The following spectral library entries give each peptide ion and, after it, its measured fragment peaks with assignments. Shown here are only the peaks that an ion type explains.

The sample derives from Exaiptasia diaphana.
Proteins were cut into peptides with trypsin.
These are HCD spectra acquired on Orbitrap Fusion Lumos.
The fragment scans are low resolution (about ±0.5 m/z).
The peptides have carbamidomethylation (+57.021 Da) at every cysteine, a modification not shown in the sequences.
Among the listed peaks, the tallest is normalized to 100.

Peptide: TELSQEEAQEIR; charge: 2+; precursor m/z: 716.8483
175.2 38 y(1)
203.1 51 a(2)
231.2 100 b(2)
288.3 28 y(2)
344.2 16 b(3)
417.3 13 y(3)
545.4 20 y(4)
616.4 35 y(5)
617.4 12 y(5) iso1
745.5 41 y(6)
746.5 22 y(6) iso1
874.5 56 y(7)
875.5 30 y(7) iso1
985.5 15 y(8)-NH3
1002.6 36 y(8)
1003.5 16 y(8) iso1
1089.6 89 y(9)
1090.6 59 y(9) iso1
1202.6 28 y(10)
1203.7 20 y(10) iso1
Match probability: 99%

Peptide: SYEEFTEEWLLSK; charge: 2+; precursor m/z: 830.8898
120.1 33 immonium F
129.2 24 y(1)-H2O
136.1 32 immonium Y
147.2 14 y(1)
159.1 13 immonium W
216.2 12 y(2)-H2O
223.1 100 a(2)
234.2 28 y(2)
251.1 34 b(2)
347.3 22 y(3)
362.2 9 b(3)-H2O
380.2 17 b(3)
460.4 19 y(4)
509.3 10 b(4)
646.5 23 y(5)
775.5 13 y(6)
904.5 17 y(7)
1005.6 33 y(8)
1006.6 16 y(8) iso1
1152.7 33 y(9)
1153.7 13 y(9) iso1
1263.7 12 y(10)-H2O
1281.7 16 y(10)
1410.8 10 y(11)
Match probability: 99%